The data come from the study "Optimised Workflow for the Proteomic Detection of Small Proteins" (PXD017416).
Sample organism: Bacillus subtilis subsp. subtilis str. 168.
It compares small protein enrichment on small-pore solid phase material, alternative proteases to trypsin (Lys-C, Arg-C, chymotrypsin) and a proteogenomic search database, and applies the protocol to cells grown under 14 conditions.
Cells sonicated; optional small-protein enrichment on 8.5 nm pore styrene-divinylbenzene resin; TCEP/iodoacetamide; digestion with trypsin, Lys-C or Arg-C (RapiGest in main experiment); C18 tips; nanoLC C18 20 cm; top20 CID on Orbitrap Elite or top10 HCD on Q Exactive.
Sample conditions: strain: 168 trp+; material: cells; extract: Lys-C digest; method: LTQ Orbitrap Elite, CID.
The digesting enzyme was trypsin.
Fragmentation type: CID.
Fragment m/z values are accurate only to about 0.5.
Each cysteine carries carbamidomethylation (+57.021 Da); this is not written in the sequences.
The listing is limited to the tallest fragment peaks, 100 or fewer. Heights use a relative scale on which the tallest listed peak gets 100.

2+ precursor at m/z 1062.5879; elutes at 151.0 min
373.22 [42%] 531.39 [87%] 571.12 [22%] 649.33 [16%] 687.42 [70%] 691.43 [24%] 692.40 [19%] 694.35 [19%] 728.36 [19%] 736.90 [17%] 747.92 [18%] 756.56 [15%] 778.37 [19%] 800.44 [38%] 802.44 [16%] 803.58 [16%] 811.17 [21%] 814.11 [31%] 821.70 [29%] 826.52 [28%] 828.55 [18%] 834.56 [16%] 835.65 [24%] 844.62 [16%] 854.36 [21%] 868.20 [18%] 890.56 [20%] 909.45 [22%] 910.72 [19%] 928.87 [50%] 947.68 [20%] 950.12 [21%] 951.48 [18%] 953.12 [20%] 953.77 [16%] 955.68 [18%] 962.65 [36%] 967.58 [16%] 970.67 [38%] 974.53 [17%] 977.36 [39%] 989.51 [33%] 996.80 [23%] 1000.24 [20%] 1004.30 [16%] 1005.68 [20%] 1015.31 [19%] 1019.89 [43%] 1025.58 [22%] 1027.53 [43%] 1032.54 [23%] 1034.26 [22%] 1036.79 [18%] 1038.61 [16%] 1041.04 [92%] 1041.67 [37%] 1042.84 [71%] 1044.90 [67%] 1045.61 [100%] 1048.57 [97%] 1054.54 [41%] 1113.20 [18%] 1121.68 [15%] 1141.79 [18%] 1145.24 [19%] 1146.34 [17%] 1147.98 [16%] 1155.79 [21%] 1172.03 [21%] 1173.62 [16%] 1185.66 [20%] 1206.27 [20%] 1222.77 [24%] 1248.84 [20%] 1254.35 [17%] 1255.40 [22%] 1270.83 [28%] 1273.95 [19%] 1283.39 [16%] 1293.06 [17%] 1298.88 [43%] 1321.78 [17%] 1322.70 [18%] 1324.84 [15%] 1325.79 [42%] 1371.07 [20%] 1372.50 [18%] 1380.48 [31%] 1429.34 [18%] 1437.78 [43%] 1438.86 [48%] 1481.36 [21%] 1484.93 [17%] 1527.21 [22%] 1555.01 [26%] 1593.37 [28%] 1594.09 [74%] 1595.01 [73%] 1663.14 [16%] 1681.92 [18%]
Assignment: (+43.01)-ATQITLNNALQLIGVSAPEK
Confidence: 0.40
Other possibilities: none found
Precursor neutral mass: 2123.161 Da
Peaks accounted for: y(5) = 531.39, b(15) = 1594.09, b(15)+i = 1595.01, y(7) = 687.42, b(13)+i = 1438.86, b(13) = 1437.78, y(3) = 373.22, p-NH3²⁺ = 1054.54, y(8) = 800.44, b(9) = 970.67, y(10) = 1041.67, y(19)²⁺ = 1005.68, y(13)-H2O = 1321.78, y(16)²⁺ = 834.56, b(12) = 1324.84